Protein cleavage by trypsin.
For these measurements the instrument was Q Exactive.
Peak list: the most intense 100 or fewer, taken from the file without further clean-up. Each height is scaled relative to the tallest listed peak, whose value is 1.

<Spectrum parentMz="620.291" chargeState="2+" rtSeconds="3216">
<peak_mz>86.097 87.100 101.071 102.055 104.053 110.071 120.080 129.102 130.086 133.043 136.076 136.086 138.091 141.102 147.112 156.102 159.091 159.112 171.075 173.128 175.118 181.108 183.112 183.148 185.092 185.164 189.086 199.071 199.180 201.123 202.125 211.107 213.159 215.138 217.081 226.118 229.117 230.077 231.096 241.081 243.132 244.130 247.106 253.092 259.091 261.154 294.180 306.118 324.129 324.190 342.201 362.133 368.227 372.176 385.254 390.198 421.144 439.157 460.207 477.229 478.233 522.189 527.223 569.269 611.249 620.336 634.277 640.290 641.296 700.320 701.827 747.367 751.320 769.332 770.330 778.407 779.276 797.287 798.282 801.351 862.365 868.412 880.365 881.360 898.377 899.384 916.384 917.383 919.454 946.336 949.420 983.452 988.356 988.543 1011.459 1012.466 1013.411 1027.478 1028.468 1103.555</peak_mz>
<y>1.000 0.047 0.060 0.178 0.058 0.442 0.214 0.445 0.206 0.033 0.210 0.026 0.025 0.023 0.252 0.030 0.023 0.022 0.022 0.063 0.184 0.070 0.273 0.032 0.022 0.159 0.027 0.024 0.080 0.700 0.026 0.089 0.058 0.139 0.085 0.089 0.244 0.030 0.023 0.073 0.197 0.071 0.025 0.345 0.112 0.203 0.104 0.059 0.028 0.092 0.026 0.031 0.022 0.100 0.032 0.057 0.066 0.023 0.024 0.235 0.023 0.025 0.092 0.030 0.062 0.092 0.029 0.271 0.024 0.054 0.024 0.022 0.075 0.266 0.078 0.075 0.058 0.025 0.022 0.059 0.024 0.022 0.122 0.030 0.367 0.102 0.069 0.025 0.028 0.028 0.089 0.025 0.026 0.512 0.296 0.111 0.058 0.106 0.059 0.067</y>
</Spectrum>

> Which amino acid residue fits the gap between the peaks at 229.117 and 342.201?
A residue mass of 113.084, that of leucine or isoleucine (L/I), matches the observed gap of 113.084.

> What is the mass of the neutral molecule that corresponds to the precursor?
1238.567 Da, which is the difference m/z − 1.00728 multiplied by 2.

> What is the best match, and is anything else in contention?
EVLEEYSENK - 99%

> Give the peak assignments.
86.097 imm(L/I); 201.123 a2; 129.102 y1-H2O; 898.377 y7; 1011.459 y8; 640.290 y5; 769.332 y6; 147.112 y1; 229.117 b2; 477.229 y4; 136.076 imm(Y); 130.086 y1-NH3; 261.154 y2; 243.132 internal LE; 102.055 a1; 185.164 internal VL-CO; 215.138 internal LE-CO; 880.365 y7-H2O; 259.091 internal EE; 1012.466 y8 iso1; 899.384 y7 iso1; 372.176 internal LEE; 324.190 b3-H2O; 211.107 b2-H2O; 217.081 internal SE; 770.330 y6 iso1; 751.320 y6-H2O; 241.081 internal EE-H2O; 244.130 y2-NH3; 213.159 internal VL; 390.198 y3; 87.100 imm(L/I) iso1; 189.086 internal SE-CO; 202.125 a2 iso1; 342.201 b3; 641.296 y5 iso1; 199.071 internal SE-H2O; 231.096 internal EE-CO; 478.233 y4 iso1
Probably mixed in: EGHDTMSGMFK/2 at m/z 620.26, with 294.180 y2; 324.129 b3; 439.157 b4; 569.269 y5; 916.384 y8; 946.336 b9